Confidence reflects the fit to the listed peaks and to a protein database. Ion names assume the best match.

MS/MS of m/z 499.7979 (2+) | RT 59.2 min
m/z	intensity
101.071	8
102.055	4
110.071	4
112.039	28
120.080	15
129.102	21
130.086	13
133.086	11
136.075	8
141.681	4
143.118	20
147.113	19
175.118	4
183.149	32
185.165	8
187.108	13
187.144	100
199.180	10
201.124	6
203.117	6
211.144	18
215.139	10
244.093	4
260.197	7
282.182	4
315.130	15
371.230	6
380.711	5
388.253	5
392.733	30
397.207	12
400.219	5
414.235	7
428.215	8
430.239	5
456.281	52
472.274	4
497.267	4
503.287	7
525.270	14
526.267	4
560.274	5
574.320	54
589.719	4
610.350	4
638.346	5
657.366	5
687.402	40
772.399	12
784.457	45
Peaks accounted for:
Q immonium: 101.071
y1-18: 129.102
y1-17: 130.086
y1: 147.113
int LP-28: 183.149
a2: 187.144
int LP: 211.144
b2: 215.139
int DQ: 244.093
y2: 260.197
int PLA: 282.182
int ADQ: 315.130
y3-17: 371.230
y3: 388.253
y7^2: 392.733
int PLAD: 397.207
int LADQ: 428.215
y4: 503.287
int PLADQ: 525.270
y5: 574.320
y6: 687.402
y7: 784.457
Putative peptide: TLPLADQIK 0.99
Mods: none; Error: +0.5 ppm; Share of listed intensity explained: 64%; Protein's organism: Homo sapiens; Observed mass: 997.581 Da; Order taken from the database: T1-L2

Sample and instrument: Sample: Homo sapiens. Recorded for this sample: strain: OSU-CLL; material: cells; treatment: alkyne-tagged analog 19; time: 2 h; extract: click-chemistry biotin azide streptavidin pull-down, tryptic digest. Cleavage enzyme: trypsin. Precursors were fragmented using HCD; instrument: Orbitrap Fusion Lumos.